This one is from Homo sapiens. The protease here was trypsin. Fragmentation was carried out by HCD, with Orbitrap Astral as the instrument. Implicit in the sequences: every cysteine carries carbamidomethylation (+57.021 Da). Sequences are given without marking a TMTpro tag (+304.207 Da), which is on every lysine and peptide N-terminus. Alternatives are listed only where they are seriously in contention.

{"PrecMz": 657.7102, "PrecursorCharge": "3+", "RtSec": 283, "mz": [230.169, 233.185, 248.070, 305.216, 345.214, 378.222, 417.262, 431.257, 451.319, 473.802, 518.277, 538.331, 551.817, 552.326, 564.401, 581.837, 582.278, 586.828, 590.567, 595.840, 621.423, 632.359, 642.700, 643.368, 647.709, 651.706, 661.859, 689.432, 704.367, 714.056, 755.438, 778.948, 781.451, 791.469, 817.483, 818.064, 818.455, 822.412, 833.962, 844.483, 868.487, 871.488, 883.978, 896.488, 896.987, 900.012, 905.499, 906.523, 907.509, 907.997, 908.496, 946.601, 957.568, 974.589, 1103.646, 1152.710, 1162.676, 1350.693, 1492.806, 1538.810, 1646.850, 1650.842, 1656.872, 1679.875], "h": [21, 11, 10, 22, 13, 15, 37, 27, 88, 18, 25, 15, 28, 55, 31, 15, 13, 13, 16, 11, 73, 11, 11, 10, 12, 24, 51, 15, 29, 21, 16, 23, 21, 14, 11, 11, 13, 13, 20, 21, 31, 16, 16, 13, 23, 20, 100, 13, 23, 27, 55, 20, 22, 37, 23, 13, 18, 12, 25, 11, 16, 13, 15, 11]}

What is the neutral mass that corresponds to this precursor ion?
1970.109 Da, which is the difference m/z − 1.00728 multiplied by 3.

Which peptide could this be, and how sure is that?
RVETALESCGLK
Conf.: confident, 99%

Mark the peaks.
m/z 451.319: y1
m/z 564.401: y2
m/z 621.423: y3
m/z 781.451: y4
m/z 868.487: y5
m/z 689.432: b3
m/z 345.214: b3++
m/z 431.257: b5++
m/z 974.589: b6
m/z 1103.646: b7
m/z 552.326: b7++
m/z 595.840: b8++
m/z 1350.693: b9
m/z 704.367: b10++
m/z 1492.806: y11-H2O
m/z 844.483: b5-NH3
m/z 957.568: b6-NH3
m/z 586.828: b8-H2O++
m/z 946.601: a6
m/z 651.706: precursor-H2O+++